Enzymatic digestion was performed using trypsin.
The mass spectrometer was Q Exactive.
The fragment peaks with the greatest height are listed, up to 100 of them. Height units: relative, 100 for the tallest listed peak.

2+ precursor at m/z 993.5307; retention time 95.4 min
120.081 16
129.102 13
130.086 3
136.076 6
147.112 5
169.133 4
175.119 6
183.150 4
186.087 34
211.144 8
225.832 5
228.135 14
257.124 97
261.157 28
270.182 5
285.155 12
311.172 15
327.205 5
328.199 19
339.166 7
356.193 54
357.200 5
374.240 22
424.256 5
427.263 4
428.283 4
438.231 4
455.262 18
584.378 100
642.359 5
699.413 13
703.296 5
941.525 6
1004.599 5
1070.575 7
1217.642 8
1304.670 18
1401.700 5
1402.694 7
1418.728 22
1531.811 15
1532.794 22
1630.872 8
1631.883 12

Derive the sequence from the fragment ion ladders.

In neutral form, the 2+ precursor at m/z 993.5307 has a mass of 1985.047 Da.

y series, read from the C-terminus, beginning at water plus a proton (19.018):
y1 147.112: +128.094 = K
y2 261.157: +114.045 = N
y3 374.240: +113.083 = L/I
y5 584.378: +210.138 = a gap that may be L/I + P (this step gives no order)
y6 699.413: +115.035 = D
y8 941.525: +242.112 = a gap that may be E + L/I, or N + Q (this step gives no order)
y9 1070.575: +129.050 = E
y10 1217.642: +147.067 = F
y11 1304.670: +87.028 = S
y12 1418.728: +114.058 = N
y13 1531.811: +113.083 = L/I
y14 1630.872: +99.061 = V
What remains between the final y ion and the whole peptide (MH+)? 355.18 = a gap of unknown composition

b ladder from the N-terminus, baseline proton = 1.007:
b2 186.087: +185.080 = a gap that may be A + N, or G + Q (this step gives no order)
b3 257.124: +71.037 = A
b4 356.193: +99.069 = V
b5 455.262: +99.069 = V
b ion 1402.694: +947.432 = a gap of unknown composition

Partial sequence: [gap 185.080]AVVLNSFE[gap 242.112]D[gap 210.138]LNK. L = Leu or Ile.

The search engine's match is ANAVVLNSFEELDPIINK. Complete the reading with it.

185.080: AN, 185.080 by calculation
242.112: EL, 242.127 by calculation
210.138: PI, 210.137 by calculation
The peptide's calculated mass is 1985.047 Da.

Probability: 99%
Peak assignments: y1 (147.112); y2 (261.157); y3 (374.240); y5 (584.378); y6 (699.413); y8 (941.525); y9 (1070.575); y10 (1217.642); y11 (1304.670); y12 (1418.728); y13 (1531.811); y14 (1630.872); b2 (186.087); b3 (257.124); b4 (356.193); b5 (455.262); b13 (1402.694); y1-H2O (129.102); y1-NH3 (130.086); y12-NH3 (1401.700); b4-NH3 (339.166); b5-NH3 (438.231); a4 (328.199); int PI-CO (183.150); int PI (211.144); int LN (228.135); int AVV (270.182); int NAV (285.155); int VLN (327.205); immonium F (120.081); y14 isotope (1631.883)